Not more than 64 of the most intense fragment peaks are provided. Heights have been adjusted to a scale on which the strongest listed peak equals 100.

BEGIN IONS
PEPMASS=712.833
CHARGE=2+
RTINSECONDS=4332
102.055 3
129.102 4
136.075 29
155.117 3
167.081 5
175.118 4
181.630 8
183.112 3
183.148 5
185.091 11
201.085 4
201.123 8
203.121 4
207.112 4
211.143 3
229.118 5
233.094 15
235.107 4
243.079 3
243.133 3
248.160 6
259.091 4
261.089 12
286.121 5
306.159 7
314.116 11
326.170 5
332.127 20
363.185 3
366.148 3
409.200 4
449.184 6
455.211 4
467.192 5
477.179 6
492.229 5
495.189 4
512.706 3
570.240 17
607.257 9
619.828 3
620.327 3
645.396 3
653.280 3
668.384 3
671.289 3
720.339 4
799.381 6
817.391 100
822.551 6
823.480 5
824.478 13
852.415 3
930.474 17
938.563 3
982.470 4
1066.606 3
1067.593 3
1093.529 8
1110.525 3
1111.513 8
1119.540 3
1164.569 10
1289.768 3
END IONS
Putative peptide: EMAYIPLDEDTK, 99%
Modifications: none
Chemical formula: C62H97N13O23S
Intensity explained: 71%
Bonds covered: 9 of 11
Observed mass: 1423.651 Da
Stretches of unproven order: E1-M2, T11-K12
Marked peaks: 248.160: y2; 363.185: y3; 492.229: y4; 607.257: y5; 720.339: y6; 817.391: y7; 409.200: y7^2; 930.474: y8; 1093.529: y9; 1164.569: y10; 261.089: b2; 332.127: b3; 495.189: b4; 129.102: y1-H2O; 799.381: y7-H2O; 243.079: b2-H2O; 314.116: b3-H2O; 477.179: b4-H2O; 102.055: a1; 233.094: a2; 467.192: a4; 183.148: IP-CO internal; 201.123: LD-CO internal; 207.112: AY-CO internal; 211.143: IP internal; 229.118: LD internal; 235.107: AY internal; 326.170: PLD internal; 366.148: MAY internal; 455.211: PLDE internal; 570.240: PLDED internal; 671.289: PLDEDT internal; 136.075: Imm-Y

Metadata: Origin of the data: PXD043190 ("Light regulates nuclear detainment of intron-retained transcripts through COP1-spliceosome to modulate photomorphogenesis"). Sample organism: Arabidopsis thaliana. Sample conditions: genotype: DCS2 overexpression (YFP tag); treatment: immunoprecipitation bait DCS2 (YFP tag). The enzyme used for digestion was trypsin. Fragmentation was carried out by HCD, with Orbitrap Fusion as the instrument.